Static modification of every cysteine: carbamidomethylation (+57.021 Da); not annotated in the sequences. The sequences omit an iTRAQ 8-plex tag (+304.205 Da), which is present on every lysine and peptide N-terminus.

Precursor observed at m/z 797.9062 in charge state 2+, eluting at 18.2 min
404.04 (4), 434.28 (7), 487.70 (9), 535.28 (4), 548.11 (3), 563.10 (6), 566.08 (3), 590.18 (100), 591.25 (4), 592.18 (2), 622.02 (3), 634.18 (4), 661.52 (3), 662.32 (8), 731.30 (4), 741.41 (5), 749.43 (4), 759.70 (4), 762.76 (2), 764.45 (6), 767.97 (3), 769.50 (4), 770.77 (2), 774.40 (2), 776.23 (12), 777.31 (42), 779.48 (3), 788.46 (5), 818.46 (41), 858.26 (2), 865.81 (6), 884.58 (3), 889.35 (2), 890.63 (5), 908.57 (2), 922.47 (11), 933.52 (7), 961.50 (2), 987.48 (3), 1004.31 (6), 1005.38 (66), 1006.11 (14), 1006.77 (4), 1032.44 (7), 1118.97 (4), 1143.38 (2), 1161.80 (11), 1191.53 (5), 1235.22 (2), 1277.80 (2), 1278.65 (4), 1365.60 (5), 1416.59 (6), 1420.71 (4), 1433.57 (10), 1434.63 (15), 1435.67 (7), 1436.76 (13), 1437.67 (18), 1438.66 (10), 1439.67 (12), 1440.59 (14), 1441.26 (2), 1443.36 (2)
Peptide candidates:
1) EEVDIDWSAAR 0.99
Elemental formula: C62[13C]7H107N18[15N]O24; Calculated monoisotopic mass: 1593.7942 Da; Matched intensity: 56%; Bond coverage: 8 of 10; Neutral mass: 1593.798 Da; Order taken from the database: I5-D6
Peak assignments:
  404.04 y4
  434.28 b1
  535.28 a2
  563.10 b2
  590.18 y5
  591.25 y5 iso1
  634.18 a3
  662.32 b3
  749.43 a4
  777.31 b4
  818.46 y7
  933.52 y8
  987.48 b6-H2O
  1005.38 b6
  1032.44 y9
  1161.80 y10
  1191.53 b7
  1278.65 b8
  1420.71 b10

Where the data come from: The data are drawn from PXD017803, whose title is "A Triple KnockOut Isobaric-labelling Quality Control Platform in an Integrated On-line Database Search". Sample organism: Saccharomyces cerevisiae. Protease used: trypsin. The technique used to fragment the peptides was CID. Low-resolution MS/MS; allow 0.5 m/z on fragment masses.